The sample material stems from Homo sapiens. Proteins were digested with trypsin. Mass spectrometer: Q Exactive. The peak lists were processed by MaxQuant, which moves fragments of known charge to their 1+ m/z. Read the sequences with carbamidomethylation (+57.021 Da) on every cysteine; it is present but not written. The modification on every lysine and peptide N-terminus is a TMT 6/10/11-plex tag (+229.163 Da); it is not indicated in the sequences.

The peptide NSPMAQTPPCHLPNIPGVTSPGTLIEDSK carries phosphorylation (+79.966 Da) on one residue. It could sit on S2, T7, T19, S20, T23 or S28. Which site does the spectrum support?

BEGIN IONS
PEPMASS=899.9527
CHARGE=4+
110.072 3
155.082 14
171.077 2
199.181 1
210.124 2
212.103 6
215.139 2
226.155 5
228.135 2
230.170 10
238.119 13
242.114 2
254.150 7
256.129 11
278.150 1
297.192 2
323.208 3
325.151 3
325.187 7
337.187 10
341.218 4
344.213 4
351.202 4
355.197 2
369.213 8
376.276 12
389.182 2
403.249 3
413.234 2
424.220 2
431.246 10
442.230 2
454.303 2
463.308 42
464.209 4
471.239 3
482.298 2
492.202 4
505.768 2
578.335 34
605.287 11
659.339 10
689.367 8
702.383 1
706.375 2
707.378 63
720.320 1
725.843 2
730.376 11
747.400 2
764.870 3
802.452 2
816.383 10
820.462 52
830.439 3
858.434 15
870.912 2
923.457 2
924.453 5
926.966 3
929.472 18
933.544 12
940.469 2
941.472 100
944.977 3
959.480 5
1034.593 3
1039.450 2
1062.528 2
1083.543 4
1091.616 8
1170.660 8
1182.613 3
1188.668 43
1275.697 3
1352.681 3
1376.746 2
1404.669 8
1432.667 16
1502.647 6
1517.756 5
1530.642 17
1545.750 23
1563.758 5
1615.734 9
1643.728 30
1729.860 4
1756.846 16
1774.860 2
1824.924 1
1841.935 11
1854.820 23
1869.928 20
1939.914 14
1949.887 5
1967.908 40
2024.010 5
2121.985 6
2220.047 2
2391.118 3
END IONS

The modification is located at T7, i.e. NSPMAQT(+79.97)PPCHLPNIPGVTSPGTLIEDSK. The fragment evidence, b4 at 659.339, b5 at 730.376 and b6 at 858.434, agrees with T7 but not with S2. The assignment to T7 agrees with b12 at 1643.728, b14 at 1854.820 and b15 at 1967.908, while the assignment to T19 does not. What is seen for b12 at 1643.728, b14 at 1854.820 and b15 at 1967.908 fits T7 and does not fit S20.

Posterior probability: 0.99
Labelled peaks: 376.28 (y1); 463.31 (y2); 578.34 (y3); 707.38 (y4); 820.46 (y5); 933.54 (y6); 1034.59 (y7); 1091.62 (y8); 1188.67 (y9); 1275.70 (y10); 1376.75 (y11); 344.21 (b1); 431.25 (b2); 659.34 (b4); 730.38 (b5); 858.43 (b6); 1039.45 (b7); 1530.64 (b11); 1643.73 (b12); 1854.82 (b14); 1967.91 (b15); 2121.99 (b17); 689.37 (y4-H2O); 802.45 (y5-H2O); 1170.66 (y9-H2O); 413.23 (b2-H2O); 941.47 (b7-H3PO4); 1432.67 (b11-H3PO4); 1545.75 (b12-H3PO4); 1756.85 (b14-H3PO4); 1869.93 (b15-H3PO4); 1949.89 (b15-H2O); 2024.01 (b17-H3PO4); 2391.12 (b20-H2O); 403.25 (a2); 702.38 (a5); 830.44 (a6); 1502.65 (a11); 1615.73 (a12); 1939.91 (a15); 155.08 (int PG); 212.10 (int PN); 215.14 (int TL); 228.14 (int NI); 238.12 (int PGT-H2O); 242.11 (int SPG); 254.15 (int PGV); 256.13 (int PGT); 325.19 (int LPN); 355.20 (int PGVT); 369.21 (int PGTL); 442.23 (int PGVTS); 482.30 (int PGTLI); 492.20 (int PPCH); 605.29 (int PPCHL); 110.07 (imm(H)); 230.17 (intact tag)